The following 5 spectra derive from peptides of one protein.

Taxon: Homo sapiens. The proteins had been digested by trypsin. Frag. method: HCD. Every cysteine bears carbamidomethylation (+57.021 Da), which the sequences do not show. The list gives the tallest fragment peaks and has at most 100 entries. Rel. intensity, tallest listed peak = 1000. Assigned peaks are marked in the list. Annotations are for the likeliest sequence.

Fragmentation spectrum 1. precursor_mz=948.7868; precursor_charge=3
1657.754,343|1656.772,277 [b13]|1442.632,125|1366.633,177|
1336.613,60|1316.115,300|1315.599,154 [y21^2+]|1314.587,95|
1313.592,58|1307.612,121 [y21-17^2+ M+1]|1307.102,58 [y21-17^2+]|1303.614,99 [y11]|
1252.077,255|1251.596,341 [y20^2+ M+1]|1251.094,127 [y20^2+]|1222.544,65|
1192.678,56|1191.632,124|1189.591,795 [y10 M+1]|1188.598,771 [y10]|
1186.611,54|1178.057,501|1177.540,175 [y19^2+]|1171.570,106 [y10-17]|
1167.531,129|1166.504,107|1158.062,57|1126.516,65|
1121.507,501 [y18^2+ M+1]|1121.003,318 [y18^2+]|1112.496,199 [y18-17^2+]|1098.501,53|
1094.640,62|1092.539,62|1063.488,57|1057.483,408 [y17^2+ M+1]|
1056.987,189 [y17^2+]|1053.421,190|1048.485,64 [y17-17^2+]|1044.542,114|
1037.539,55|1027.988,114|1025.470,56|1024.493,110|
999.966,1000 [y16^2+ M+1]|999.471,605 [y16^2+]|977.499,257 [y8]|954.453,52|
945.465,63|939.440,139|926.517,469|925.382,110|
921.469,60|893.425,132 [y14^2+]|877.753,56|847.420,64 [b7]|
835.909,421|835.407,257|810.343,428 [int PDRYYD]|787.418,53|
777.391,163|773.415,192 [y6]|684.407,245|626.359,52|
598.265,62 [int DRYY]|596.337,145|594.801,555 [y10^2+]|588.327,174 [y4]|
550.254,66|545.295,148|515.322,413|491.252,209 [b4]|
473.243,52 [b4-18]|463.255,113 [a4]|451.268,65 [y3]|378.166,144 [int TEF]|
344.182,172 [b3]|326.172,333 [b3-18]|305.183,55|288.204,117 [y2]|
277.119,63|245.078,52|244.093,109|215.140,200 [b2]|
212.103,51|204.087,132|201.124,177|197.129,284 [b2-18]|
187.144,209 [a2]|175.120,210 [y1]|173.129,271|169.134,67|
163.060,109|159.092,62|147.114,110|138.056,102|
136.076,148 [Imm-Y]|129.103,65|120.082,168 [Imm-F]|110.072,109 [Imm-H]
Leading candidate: LTEFLQDPDRYYDPNGFNAHYLR - confident, 99%

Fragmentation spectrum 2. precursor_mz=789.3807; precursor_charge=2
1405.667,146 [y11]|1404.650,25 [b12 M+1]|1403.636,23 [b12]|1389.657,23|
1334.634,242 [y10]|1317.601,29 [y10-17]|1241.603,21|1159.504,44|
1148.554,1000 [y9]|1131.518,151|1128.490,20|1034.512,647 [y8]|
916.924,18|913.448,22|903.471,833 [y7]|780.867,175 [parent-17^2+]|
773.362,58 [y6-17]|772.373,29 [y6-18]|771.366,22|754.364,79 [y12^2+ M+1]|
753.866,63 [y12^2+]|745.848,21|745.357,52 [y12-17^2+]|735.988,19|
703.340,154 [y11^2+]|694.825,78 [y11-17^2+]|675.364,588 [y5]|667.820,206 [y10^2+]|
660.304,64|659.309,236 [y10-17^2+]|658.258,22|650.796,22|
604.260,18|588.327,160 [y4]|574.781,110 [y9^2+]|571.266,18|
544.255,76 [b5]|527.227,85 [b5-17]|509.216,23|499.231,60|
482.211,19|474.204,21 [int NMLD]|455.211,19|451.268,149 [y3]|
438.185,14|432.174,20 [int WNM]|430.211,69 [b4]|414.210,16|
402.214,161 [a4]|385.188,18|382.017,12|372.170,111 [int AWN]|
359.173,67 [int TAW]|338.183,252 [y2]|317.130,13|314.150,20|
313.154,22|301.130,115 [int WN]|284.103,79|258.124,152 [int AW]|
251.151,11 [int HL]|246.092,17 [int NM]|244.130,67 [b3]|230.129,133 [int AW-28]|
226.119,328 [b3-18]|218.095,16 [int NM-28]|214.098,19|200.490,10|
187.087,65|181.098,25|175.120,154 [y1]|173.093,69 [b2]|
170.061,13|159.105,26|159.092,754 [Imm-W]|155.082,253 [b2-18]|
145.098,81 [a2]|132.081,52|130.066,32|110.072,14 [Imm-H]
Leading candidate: ATAWNMLDSHLYR - confident, 99%

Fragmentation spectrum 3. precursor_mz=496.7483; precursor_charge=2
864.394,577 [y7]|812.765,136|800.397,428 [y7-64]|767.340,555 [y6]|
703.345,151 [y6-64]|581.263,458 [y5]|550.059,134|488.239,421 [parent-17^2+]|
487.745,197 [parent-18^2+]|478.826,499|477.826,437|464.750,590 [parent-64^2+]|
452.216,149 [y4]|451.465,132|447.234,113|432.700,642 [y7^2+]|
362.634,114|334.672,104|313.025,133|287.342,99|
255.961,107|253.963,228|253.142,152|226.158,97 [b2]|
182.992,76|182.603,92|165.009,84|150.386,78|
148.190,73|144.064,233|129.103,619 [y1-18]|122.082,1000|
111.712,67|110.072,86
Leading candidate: KPWESM(+15.99)AK - confident, 99%

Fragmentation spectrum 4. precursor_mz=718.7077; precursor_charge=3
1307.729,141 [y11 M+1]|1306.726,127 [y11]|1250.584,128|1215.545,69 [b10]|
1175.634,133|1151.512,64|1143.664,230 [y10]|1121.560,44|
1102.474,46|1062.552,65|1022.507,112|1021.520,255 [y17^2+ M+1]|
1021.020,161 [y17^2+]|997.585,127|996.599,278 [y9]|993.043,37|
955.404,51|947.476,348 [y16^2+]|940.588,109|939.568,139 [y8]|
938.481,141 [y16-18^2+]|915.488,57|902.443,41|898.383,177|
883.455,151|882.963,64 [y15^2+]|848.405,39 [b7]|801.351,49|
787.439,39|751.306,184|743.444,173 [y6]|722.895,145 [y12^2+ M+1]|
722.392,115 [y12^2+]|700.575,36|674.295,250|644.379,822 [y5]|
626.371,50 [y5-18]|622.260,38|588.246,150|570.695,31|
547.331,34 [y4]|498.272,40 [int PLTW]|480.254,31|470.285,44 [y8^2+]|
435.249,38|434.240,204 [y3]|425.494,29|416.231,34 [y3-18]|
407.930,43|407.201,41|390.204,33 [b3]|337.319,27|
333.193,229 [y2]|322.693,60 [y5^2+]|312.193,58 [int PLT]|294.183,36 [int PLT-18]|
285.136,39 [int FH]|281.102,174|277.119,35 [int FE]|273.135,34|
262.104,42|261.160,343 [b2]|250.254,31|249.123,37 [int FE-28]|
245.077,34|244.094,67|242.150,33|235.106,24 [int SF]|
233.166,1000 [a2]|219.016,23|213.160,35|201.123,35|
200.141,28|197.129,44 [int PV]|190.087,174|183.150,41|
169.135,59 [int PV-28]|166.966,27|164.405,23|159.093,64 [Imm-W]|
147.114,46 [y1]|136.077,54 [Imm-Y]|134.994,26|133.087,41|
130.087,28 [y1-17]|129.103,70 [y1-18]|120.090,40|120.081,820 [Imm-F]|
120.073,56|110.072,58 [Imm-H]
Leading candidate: LFESSFHYFGPVVPLTWK - confident, 99%

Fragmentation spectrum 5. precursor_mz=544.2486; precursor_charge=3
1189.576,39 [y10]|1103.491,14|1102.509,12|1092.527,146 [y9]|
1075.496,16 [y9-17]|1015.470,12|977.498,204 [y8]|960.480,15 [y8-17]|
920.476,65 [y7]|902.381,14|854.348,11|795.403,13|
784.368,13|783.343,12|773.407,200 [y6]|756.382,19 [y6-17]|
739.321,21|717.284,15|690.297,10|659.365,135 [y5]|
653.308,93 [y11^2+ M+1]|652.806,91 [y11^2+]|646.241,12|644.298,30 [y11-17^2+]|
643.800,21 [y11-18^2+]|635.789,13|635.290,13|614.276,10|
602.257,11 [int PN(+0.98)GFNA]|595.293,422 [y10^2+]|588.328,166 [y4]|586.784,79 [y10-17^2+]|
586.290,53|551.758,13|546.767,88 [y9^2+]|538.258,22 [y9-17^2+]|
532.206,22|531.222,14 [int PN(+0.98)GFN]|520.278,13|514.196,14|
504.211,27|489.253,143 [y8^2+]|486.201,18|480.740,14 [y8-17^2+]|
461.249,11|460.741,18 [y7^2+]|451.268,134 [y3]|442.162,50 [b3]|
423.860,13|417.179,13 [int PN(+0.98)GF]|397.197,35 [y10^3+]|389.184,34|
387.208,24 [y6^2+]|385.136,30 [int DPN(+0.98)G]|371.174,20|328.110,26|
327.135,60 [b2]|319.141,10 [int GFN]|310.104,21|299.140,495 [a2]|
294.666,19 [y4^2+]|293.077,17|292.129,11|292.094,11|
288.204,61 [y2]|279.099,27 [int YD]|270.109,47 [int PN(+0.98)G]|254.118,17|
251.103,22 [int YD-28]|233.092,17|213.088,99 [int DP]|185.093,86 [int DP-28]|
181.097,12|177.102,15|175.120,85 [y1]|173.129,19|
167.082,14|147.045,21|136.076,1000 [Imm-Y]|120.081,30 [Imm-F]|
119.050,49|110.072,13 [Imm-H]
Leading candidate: YYDPN(+0.98)GFNAHYLR - confident, 99%

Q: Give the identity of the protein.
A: Galactosylceramide sulfotransferase (GAL3ST1, Q99999).

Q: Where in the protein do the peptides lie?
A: KPWESMAK (7-14), LFESSFHYFGPVVPLTWK (169-186), LTEFLQDPDRYYDPNGFNAHYLR (193-215), YYDPNGFNAHYLR (203-215), ATAWNMLDSHLYR (297-309).

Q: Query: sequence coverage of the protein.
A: 15% of the sequence (62 out of 423 residues).